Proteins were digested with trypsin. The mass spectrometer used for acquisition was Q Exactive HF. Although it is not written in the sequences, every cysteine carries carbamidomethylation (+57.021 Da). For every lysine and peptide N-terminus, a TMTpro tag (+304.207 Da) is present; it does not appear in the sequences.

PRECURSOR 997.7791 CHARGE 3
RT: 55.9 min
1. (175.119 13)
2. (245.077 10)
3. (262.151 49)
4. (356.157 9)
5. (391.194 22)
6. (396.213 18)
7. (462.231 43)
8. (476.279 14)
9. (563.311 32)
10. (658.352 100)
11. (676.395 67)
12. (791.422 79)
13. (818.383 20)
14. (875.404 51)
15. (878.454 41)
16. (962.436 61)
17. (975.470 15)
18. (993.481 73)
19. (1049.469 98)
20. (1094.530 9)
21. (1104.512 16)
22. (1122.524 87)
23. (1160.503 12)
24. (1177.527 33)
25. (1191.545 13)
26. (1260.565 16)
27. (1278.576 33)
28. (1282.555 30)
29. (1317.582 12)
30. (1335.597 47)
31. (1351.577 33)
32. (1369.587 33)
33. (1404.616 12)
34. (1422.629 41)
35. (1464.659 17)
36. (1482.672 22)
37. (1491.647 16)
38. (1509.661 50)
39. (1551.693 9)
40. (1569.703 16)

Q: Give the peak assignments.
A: 175.119 -> y1, 262.151 -> y2, 391.194 -> y3, 462.231 -> y4, 658.352 -> y6, 818.383 -> y7, 875.404 -> y8, 962.436 -> y9, 1049.469 -> y10, 1177.527 -> y11, 1278.576 -> y12, 1335.597 -> y13, 1422.629 -> y14, 1509.661 -> y15, 476.279 -> b2, 563.311 -> b3, 676.395 -> b4, 791.422 -> b5, 878.454 -> b6, 993.481 -> b7, 1122.524 -> b8, 1282.555 -> b9, 1369.587 -> b10, 1482.672 -> b11, 1569.703 -> b12, 1160.503 -> y11-NH3, 1260.565 -> y12-H2O, 1317.582 -> y13-H2O, 1404.616 -> y14-H2O, 1491.647 -> y15-H2O, 975.470 -> b7-H2O, 1104.512 -> b8-H2O, 1351.577 -> b10-H2O, 1464.659 -> b11-H2O, 1551.693 -> b12-H2O, 1094.530 -> a8, 245.077 -> int DE

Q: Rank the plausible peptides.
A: GNSLDSDECSLSSGTQSSGCPVAESR (firm)

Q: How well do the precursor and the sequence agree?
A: The theoretical value, m/z 997.7791, yields a relative error of 0.0 ppm.

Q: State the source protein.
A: TIAM Rac1 associated GEF 2 (Tiam2, D3ZMS5), residues 1532 to 1557.